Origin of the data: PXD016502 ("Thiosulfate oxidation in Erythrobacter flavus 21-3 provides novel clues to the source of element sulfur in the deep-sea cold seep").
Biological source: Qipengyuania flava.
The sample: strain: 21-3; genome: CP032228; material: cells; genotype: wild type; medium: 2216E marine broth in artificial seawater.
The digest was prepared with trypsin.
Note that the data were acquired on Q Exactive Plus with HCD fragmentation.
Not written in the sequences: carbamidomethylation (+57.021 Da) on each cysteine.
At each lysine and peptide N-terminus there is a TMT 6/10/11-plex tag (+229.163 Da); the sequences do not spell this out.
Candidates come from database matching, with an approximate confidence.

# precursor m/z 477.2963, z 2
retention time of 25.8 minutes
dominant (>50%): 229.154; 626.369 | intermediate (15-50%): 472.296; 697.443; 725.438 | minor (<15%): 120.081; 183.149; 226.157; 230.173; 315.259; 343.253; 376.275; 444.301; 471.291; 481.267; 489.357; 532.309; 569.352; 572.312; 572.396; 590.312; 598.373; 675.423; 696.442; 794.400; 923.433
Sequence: LEPGVPL
P(correct): 98%
PTMs: only the fixed ones
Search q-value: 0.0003
Protein: AsnC family transcriptional regulator (putR, A0A222EWA1)
Position in protein: 147-153
Neutral mass: 952.578 Da
Order taken from the database: P6-L7
Fragment ions: [(229.154, "y2"), (343.253, "b1"), (472.296, "b2"), (569.352, "b3"), (626.369, "b4"), (725.438, "b5"), (315.259, "a1"), (444.301, "a2"), (598.373, "a4"), (697.443, "a5")]